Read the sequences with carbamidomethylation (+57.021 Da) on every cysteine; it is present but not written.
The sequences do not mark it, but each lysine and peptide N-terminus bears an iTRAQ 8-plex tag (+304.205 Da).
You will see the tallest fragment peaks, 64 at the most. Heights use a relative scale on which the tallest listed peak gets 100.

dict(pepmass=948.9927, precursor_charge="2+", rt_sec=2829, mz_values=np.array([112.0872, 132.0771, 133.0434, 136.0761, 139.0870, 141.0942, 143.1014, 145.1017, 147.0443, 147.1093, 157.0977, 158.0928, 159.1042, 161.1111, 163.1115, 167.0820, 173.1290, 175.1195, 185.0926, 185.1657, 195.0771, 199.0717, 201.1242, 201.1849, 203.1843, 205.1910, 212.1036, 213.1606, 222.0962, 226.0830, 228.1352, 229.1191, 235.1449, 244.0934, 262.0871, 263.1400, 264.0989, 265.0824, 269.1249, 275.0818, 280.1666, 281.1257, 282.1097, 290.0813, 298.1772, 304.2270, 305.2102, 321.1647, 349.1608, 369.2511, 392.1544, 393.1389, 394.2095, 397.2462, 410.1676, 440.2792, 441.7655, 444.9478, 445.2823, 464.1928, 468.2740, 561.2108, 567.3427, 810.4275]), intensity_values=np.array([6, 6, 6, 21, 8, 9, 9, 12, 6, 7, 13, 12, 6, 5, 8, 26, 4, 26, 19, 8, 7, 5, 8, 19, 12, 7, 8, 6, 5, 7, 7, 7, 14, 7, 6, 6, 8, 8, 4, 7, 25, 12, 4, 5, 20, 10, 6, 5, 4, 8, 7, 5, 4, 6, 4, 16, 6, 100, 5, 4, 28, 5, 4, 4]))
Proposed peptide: YVENPSLVLNCER (good)
Precursor error: -0.5 ppm
Bonds covered: 5 of 12
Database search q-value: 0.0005
Source protein: Nuclear pore complex protein Nup155 (Nup155, P37199)
Residues: 1333-1345
Measured neutral mass: 1895.971 Da
Residues the ladder does not order: E3-N4, P5-N10, C11-E12
Interpreted peaks:
y1+ +R	175.1195
y3+ +CE	464.1928
b1+ +Y	468.2740
b2+ +V	567.3427
b4+ +EN	810.4275
y1-NH3+	158.0928
y4-NH3+	561.2108
a1+	440.2792
immonium R-NH3	112.0872
immonium C(cam)	133.0434
immonium Y	136.0761
cleaved tag	305.2102

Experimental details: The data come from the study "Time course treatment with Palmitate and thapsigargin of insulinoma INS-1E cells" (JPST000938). Species sampled: Rattus rattus. The sample: material: INS-1E insulinoma cells; strain: INS-1E. Peptides were generated by digestion with trypsin. Fragmentation by HCD; spectra measured on LTQ Orbitrap Velos.